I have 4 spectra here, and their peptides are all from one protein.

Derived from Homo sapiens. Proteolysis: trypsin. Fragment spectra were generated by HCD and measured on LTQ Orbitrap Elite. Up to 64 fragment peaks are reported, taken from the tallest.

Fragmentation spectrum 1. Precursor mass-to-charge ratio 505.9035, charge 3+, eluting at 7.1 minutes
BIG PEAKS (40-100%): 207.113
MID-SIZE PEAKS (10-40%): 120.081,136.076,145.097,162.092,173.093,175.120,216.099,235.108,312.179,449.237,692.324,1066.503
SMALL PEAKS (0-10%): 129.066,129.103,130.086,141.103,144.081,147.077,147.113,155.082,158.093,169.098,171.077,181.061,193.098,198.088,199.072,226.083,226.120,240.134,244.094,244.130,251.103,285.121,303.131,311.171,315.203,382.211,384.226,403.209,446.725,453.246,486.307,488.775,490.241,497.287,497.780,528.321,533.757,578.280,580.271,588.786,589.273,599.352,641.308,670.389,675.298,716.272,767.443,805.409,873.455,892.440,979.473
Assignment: SFSQSSSLNEHHR (99%)
Explained peaks:
y1: 175.12
y2: 312.18
y3: 449.24
y4: 578.28
y5: 692.32
y6: 805.41
y6^2+: 403.21
y7: 892.44
y7^2+: 446.73
y8: 979.47
y8^2+: 490.24
y9: 1066.50
y9^2+: 533.76
y11^2+: 641.31
b2: 235.11
y1-17: 158.09
y5-17: 675.30
y10-18^2+: 588.79
y10-17^2+: 589.27
a2: 207.11
int(SQ-18): 198.09
int(SQ): 216.10
int(NE-18): 226.08
int(NE): 244.09
int(SQS-18): 285.12
int(SQS): 303.13
Imm-F: 120.08

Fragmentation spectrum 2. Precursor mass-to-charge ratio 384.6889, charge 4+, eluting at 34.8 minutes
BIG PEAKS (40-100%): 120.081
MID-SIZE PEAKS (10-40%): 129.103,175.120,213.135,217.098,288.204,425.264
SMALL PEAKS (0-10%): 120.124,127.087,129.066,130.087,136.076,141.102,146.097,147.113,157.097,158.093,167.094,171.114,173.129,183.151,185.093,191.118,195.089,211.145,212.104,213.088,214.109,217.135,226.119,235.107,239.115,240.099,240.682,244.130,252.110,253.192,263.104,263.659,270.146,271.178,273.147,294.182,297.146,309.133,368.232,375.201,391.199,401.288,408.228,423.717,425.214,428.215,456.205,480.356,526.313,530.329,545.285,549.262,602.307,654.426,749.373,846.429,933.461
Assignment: FDPDKSPFGHNFK (99%)
Explained peaks:
y1: 147.11
y2: 294.18
y3: 408.23
y4: 545.29
y4^2+: 273.15
y5: 602.31
y6: 749.37
y7: 846.43
y7^2+: 423.72
y8: 933.46
y11^3+: 425.21
b2: 263.10
y1-18: 129.10
y1-17: 130.09
y3-17: 391.20
a2: 235.11
int(GHN): 309.13
int(PDKS): 428.22
Imm-F: 120.08

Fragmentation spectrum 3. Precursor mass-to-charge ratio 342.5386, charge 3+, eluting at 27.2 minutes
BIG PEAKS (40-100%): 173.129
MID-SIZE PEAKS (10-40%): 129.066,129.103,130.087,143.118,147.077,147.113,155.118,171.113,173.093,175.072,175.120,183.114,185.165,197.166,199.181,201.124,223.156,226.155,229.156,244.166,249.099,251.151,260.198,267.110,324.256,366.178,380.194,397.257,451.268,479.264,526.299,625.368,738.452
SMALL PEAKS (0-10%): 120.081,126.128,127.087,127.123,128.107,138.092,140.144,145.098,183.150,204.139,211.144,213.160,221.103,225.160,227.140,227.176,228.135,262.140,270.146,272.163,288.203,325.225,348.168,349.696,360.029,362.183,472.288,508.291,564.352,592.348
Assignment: SSILVEHLK (99%)
Explained peaks:
y1: 147.11
y2: 260.20
y3: 397.26
y4: 526.30
y5: 625.37
y6: 738.45
b2: 175.07
y1-18: 129.10
y1-17: 130.09
y4-18: 508.29
b3-18: 270.15
a2: 147.08
int(VEH-18): 348.17
int(EHL-18): 362.18
int(VEH): 366.18
int(EHL): 380.19
int(LVEH): 479.26

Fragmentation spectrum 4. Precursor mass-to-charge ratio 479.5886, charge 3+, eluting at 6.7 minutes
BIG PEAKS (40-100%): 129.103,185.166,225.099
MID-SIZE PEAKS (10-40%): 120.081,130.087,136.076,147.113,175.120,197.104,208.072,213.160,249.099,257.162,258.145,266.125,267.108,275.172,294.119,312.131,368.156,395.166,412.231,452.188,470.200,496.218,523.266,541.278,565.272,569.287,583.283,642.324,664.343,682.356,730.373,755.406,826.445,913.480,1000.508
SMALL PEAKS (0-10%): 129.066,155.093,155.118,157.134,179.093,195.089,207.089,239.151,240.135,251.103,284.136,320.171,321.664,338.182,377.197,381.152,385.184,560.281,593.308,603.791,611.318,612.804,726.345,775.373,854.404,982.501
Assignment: VLSHSSALTEHQK (99%)
Explained peaks:
y1: 147.11
y2: 275.17
y3: 412.23
y4: 541.28
y5: 642.32
y5^2+: 321.66
y6: 755.41
y7: 826.45
y8: 913.48
y9: 1000.51
y10^2+: 569.29
y11^2+: 612.80
b2: 213.16
b6: 611.32
b7: 682.36
y1-18: 129.10
y1-17: 130.09
y2-18: 257.16
y2-17: 258.15
y4-18: 523.27
y9-18: 982.50
y10-18^2+: 560.28
b6-18: 593.31
b7-18: 664.34
a2: 185.17
int(SH-28): 197.10
int(SH-18): 207.09
int(SH): 225.10
int(EH-18): 249.10
int(HQ): 266.13
int(EH): 267.11
int(SHS-18): 294.12
int(SHS): 312.13
int(LSH-18): 320.17
int(LSH): 338.18
int(TEH): 368.16
int(EHQ): 395.17
int(TEHQ): 496.22

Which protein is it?
Zinc finger protein 483 (ZNF483, Q8TF39).

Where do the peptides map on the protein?
FDPDKSPFGHNFK (300-312), VLSHSSALTEHQK (367-379), SFSQSSSLNEHHR (671-683), SSILVEHLK (703-711).

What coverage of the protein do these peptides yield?
In residues: 48 of 744, or 6%.